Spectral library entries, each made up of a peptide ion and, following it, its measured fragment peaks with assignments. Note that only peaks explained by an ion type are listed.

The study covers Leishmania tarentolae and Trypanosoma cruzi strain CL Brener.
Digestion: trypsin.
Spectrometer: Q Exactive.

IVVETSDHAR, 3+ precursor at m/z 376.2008
84.045;56 imm(E-H2O)
86.097;1000 imm(L/I)
110.072;52 imm(H)
175.120;68 y1
185.165;404 a2
213.160;63 b2
343.664;59 y6++
383.218;249 y3
399.183;199 y7-H2O++
585.276;134 y5
686.320;403 y6
797.354;45 y7-H2O
815.365;259 y7
Confidence in the match: almost certain

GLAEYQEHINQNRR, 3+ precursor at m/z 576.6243
136.076;62 imm(Y)
143.118;668 a2
171.113;283 b2
173.092;52 AE-CO internal
175.119;71 y1
201.088;77 AE internal
242.150;83 b3
292.130;13 YQ internal
371.192;12 b4
400.727;11 y6++
460.745;11 y7-NH3++
469.259;134 y7++
496.247;11 y11+++
519.925;23 y12+++
520.259;29 y12+++ isotope
533.780;88 y8++
588.809;11 y9-H2O++
589.298;70 y9-NH3++
597.809;196 y9++
670.339;53 y5-NH3
670.829;55 y10-NH3++
671.331;64 y10-NH3++ isotope
679.341;515 y10++
734.861;85 y11-H2O++
735.354;96 y11-NH3++
743.862;405 y11++
770.374;31 y12-H2O++
770.868;133 y12-NH3++
779.381;1000 y12++
783.427;25 y6-NH3
920.483;10 y7-NH3
Confidence in the match: almost certain